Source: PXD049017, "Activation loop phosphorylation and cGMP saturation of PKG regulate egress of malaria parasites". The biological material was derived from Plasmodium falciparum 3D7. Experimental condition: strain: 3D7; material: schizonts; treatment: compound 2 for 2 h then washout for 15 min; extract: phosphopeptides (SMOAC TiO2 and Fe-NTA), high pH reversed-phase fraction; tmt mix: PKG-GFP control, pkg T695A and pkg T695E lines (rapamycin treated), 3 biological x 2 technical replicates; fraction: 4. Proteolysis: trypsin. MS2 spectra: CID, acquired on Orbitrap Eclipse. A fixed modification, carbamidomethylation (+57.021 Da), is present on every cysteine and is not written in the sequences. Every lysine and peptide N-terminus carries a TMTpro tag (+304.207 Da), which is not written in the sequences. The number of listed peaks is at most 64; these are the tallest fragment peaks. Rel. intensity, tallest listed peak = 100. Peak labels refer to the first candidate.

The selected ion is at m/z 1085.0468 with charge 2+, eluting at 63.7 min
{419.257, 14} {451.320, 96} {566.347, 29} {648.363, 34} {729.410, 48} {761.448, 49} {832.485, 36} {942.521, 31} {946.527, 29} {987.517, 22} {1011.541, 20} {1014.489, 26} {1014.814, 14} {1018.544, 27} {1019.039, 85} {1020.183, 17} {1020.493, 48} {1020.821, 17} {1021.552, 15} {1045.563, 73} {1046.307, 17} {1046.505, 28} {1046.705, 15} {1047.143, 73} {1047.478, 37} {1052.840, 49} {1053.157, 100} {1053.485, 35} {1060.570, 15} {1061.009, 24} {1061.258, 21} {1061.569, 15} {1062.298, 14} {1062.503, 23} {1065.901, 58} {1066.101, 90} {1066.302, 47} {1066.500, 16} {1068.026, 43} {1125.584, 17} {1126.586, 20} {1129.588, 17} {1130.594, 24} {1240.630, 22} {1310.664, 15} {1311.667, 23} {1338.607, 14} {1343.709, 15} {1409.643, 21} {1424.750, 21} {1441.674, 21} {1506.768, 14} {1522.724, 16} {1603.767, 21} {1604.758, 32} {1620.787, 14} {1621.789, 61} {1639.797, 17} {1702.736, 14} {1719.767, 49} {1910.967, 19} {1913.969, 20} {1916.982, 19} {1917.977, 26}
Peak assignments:
451.320,y1
761.448,b4
729.410,y3
832.485,b5
648.363,b3
942.521,y5
566.347,y2
946.527,b6
1130.594,b8-H3PO4 isotope
1311.667,y9-H3PO4 isotope
1126.586,y7-H3PO4 isotope
1011.541,y6-H3PO4
1129.588,b8-H3PO4
1125.584,y7-H3PO4
1310.664,y9-H3PO4
1061.569,b7 isotope
1060.570,b7
1620.787,b12-H3PO4
419.257,b1
Leading candidate: NTQLANNS[Phospho]NVYDK (prob. 0.99)
Mods: phosphorylation on S8 | Calculated mass: 2168.0760 Da | Precursor error: +1.4 ppm | Cleavages seen: 10 of 12 | Protein: Uncharacterized protein (PF3D7_0522100, Q8I3P2) | Location: 166-178 | Taxon: Plasmodium falciparum | Precursor neutral mass: 2168.079 Da | Residues whose order the peaks leave open: T2-Q3, N9-V10